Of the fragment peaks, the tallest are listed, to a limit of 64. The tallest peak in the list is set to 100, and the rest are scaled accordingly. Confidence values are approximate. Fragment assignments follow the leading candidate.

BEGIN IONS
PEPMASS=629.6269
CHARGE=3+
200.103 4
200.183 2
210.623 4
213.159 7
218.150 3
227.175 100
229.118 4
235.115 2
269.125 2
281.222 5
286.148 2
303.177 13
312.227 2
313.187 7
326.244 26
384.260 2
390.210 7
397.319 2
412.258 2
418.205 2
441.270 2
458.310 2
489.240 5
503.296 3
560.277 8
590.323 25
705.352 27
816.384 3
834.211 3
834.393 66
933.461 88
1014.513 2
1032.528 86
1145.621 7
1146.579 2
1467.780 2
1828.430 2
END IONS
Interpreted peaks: 303.177 -> y(2); 418.205 -> y(3); 489.240 -> y(4); 560.277 -> y(5); 286.148 -> y(2)-NH3
What it could be:
* FPYTTSTPGNNFAADQR (90%)
Formula: C83H119N23O28
Bonds covered: 4 of 16
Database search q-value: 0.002
From protein: C-phycocyanin subunit alpha (cpcA, P03943)
Position in protein: 63-79
Neutral mass: 1885.859 Da
Order not shown by the fragments: F1-F12, Q16-R17

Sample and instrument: Species in the dataset: Synechococcus sp. and Picosynechococcus sp. PCC 7002. Sample details: strain: PCC 7002; material: cells; medium: A+ medium, 37 °C, continuous light; treatment: biotin-phenol 2.5 mM 30 min then H2O2 10 mM 1 min (APEX2 labelling); extract: streptavidin enrichment of biotinylated proteins, on-bead trypsin digest. Digestion: trypsin. The instrument used was Q Exactive HF-X. The software merged each recognised isotope cluster into one peak at charge 1.